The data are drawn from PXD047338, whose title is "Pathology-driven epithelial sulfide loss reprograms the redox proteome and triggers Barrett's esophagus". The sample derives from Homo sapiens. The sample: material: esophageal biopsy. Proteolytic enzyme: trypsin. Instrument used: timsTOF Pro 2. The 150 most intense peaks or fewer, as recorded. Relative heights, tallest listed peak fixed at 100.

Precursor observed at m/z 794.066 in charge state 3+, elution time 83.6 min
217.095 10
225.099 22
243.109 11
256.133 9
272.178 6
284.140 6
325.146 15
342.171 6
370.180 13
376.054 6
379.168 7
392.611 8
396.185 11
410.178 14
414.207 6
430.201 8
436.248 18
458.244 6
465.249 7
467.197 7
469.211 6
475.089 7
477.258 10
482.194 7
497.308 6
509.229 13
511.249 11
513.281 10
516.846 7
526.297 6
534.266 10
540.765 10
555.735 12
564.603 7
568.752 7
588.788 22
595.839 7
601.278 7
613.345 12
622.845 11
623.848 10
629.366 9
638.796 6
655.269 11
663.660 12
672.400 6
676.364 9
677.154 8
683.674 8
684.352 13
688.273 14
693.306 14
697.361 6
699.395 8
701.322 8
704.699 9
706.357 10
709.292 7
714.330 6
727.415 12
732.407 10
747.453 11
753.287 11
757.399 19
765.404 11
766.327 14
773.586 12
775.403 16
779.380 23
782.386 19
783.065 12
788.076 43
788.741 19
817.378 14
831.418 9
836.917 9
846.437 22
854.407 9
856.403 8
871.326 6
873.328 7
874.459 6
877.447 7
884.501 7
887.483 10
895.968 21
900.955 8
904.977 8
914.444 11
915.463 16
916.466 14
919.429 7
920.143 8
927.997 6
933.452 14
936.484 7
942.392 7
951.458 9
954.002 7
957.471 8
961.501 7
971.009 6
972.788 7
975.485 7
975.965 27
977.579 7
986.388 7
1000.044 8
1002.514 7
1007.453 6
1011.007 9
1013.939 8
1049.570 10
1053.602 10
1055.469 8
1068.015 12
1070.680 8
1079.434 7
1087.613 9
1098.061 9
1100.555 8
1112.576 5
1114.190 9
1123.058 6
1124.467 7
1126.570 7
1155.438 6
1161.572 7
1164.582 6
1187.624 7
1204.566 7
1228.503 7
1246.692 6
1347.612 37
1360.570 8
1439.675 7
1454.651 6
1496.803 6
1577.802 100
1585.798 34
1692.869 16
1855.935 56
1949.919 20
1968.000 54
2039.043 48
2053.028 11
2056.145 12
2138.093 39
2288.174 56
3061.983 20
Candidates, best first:
- QNVAIYNPSM[Oxidation]GVSVLAPYRER (prob. 90%)
Mods: oxidation on M10 | Chemical formula: C104H166N30O32S | Theoretical neutral mass: 2379.2005 Da | Backbone bonds with an ion: 9 of 20 | Protein match: Nectin-1 (NECTIN1, Q15223) | Protein positions: 76-96 | Neutral mass: 2379.176 Da | Order taken from the database: P8-S9, G11-R21
Ion assignments: y11 1246.692 | y12(2+) 697.361 | y14 1577.802 | y15(2+) 846.437 | y17 1968.000 | y18 2039.043 | y19 2138.093 | y20(2+) 1126.570 | b2 243.109 | b3 342.171 | b5 526.297 | y7-NH3 887.483 | y17-H2O(2+) 975.485 | y18-H2O(2+) 1011.007 | b2-H2O 225.099 | b3-NH3 325.146 | b4-NH3 396.185 | parent-H2O(3+) 788.076